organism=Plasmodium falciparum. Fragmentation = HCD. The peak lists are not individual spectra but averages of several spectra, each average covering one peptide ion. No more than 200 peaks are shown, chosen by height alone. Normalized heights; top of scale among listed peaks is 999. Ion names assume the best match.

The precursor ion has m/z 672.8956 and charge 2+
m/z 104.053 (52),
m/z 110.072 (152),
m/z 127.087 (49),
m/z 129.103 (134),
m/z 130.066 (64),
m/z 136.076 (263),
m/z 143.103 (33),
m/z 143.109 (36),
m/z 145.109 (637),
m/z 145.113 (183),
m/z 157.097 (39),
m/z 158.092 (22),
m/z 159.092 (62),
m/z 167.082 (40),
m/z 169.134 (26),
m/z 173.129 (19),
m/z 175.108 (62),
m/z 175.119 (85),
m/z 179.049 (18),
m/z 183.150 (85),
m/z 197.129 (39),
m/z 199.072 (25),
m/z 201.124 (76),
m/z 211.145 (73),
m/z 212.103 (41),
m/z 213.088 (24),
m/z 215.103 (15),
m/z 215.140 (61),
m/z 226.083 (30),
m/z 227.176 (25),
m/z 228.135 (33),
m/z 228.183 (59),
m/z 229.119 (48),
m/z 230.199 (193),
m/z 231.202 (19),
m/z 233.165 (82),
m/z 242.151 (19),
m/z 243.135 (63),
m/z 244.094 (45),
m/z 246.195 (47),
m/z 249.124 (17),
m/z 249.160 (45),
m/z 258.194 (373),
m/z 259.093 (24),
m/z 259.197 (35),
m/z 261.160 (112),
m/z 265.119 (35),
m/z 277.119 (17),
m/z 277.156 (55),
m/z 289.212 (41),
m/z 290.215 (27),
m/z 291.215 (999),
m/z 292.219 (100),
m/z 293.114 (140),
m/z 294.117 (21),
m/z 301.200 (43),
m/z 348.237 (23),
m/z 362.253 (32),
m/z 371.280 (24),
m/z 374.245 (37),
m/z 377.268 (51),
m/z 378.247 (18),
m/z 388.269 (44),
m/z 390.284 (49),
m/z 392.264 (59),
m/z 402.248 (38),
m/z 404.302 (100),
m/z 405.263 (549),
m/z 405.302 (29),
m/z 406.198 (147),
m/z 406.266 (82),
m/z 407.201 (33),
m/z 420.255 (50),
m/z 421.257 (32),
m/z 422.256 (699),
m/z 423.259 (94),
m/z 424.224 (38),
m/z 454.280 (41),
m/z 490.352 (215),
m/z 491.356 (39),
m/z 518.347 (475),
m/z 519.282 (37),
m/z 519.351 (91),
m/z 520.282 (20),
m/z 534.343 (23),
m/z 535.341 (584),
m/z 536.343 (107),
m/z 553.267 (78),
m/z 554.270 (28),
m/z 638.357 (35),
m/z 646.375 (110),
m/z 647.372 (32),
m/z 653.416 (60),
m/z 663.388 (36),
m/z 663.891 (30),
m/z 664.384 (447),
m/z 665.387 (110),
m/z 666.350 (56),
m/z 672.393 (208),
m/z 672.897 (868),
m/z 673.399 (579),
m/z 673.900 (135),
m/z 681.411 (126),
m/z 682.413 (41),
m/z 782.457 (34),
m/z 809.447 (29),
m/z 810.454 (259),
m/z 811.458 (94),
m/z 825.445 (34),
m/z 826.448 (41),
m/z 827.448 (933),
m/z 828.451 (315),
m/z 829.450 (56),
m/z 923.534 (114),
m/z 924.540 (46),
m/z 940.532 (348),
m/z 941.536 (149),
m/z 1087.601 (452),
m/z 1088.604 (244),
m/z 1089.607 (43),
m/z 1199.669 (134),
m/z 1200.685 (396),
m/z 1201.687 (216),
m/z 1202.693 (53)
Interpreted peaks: 104.053: immonium M; 136.076: immonium Y; 145.109: cleaved tag; 215.140: EL-CO internal; 230.199: a1; 231.202: a1 isotope; 233.165: FI-CO internal; 243.135: EL internal; 249.160: IY-CO internal; 258.194: b1; 259.197: b1 isotope; 261.160: FI internal; 265.119: YE-CO internal; 277.156: IY internal; 291.215: y1; 292.219: y1 isotope; 293.114: YE internal; 294.117: YE internal isotope; 377.268: a2; 405.263: b2; 406.198: IYE internal; 406.266: b2 isotope; 407.201: IYE internal isotope; 422.256: y2; 423.259: y2 isotope; 424.224: FIY internal; 490.352: a3; 491.356: a3 isotope; 518.347: b3; 519.282: IYEL internal; 519.351: b3 isotope; 520.282: IYEL internal isotope; 535.341: y3; 536.343: y3 isotope; 553.267: FIYE internal; 554.270: FIYE internal isotope; 646.375: y4-H2O; 647.372: y4-H2O isotope; 653.416: a4; 664.384: y4; 665.387: y4 isotope; 672.897: prec++; 673.399: prec++ isotope; 673.900: prec++ 2nd isotope; 681.411: b4; 682.413: b4 isotope; 782.457: a5; 810.454: b5; 811.458: b5 isotope; 827.448: y5; 828.451: y5 isotope; 829.450: y5 2nd isotope; 923.534: b6; 924.540: b6 isotope; 940.532: y6; 941.536: y6 isotope; 1087.601: y7; 1088.604: y7 isotope; 1089.607: y7 2nd isotope
Rank 1: (itraq4)-LFIYELMK(itraq4)
Certainty: high
Other contenders: none
Molecular formula: C60[13C]6H105N11[15N]2O14S
Calculated mass: 1343.7767 Da
Intensity explained: 77%
Backbone bonds with an ion: 7 of 7